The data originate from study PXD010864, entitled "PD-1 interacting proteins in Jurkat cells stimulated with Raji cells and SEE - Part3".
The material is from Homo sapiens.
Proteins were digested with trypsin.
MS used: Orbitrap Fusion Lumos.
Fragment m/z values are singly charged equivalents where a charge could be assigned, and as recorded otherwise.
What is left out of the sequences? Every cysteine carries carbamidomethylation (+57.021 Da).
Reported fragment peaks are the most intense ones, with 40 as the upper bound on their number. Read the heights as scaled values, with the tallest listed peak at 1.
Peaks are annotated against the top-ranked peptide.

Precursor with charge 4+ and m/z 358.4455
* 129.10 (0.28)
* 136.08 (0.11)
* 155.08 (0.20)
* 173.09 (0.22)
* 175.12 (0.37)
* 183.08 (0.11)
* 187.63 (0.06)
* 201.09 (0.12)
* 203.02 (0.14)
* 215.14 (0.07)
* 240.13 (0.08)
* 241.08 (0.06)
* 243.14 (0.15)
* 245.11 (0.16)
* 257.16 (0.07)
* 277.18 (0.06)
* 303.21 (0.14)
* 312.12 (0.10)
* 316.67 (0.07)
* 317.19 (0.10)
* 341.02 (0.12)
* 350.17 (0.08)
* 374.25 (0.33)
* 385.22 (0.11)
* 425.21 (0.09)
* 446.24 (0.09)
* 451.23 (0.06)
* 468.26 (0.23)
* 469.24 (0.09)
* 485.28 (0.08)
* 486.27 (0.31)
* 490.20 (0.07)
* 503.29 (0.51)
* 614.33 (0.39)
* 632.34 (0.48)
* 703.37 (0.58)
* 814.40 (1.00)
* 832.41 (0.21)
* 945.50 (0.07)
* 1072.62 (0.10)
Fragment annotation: 173.09 -> int EA-CO | 175.12 -> y1 | 183.08 -> int EA-H2O | 187.63 -> y3++ | 201.09 -> int EA | 215.14 -> int TL | 240.13 -> b2-NH3 | 243.14 -> y4-H2O++ | 257.16 -> b2 | 303.21 -> y2 | 316.67 -> y5++ | 374.25 -> y3 | 385.22 -> b3 | 468.26 -> b4-H2O | 469.24 -> b4-NH3 | 485.28 -> y4-H2O | 486.27 -> b4 | 503.29 -> y4 | 614.33 -> y5-H2O | 632.34 -> y5 | 703.37 -> y6 | 814.40 -> y7-H2O | 832.41 -> y7 | 945.50 -> y8
Ranked matches: {"KQQTLEAEEAKR": "confident, 99%"}
Modified residues: none | Theoretical neutral mass: 1429.7525 Da | Error: +0.3 ppm | Intensity explained: 76% | Cleavages seen: 10 of 11 | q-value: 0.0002 | From protein: Drebrin (DBN1, Q16643) | Residues: 238-249 | Protein's organism: Homo sapiens | Precursor neutral mass: 1429.753 Da | Residues whose order the peaks leave open: K1-Q2